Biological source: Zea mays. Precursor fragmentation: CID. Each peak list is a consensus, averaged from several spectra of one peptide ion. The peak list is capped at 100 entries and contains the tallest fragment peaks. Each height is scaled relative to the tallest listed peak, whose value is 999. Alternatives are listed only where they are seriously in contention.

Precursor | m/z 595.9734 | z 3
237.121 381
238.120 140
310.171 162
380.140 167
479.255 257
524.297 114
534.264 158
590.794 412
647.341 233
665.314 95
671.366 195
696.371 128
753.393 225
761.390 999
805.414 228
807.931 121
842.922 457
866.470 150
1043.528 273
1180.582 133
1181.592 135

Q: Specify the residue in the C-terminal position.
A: K, that is, lysine.

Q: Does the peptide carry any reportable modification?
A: Nope.

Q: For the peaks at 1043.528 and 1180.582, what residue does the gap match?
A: The residue matching the gap of 137.054 is histidine (H), residue mass 137.059.

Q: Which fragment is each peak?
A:
- y2, 310.171
- y4, 524.297
- y5, 671.366
- y9, 1043.528
- y10, 1180.582
- y10²⁺, 590.794
- y11²⁺, 647.341
- y13²⁺, 761.390
- y14²⁺, 842.922
- b3, 380.140
- a2, 237.121
- internal DLIH, 479.255
- a2 iso1, 238.120
- y10 iso1, 1181.592

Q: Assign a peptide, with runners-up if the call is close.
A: TYDLIHADSVFTLYK, 99%

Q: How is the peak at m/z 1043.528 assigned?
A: The ion y9 gives the peak at m/z 1043.528; it corresponds to the last 9 residues (ADSVFTLYK), charge 1+.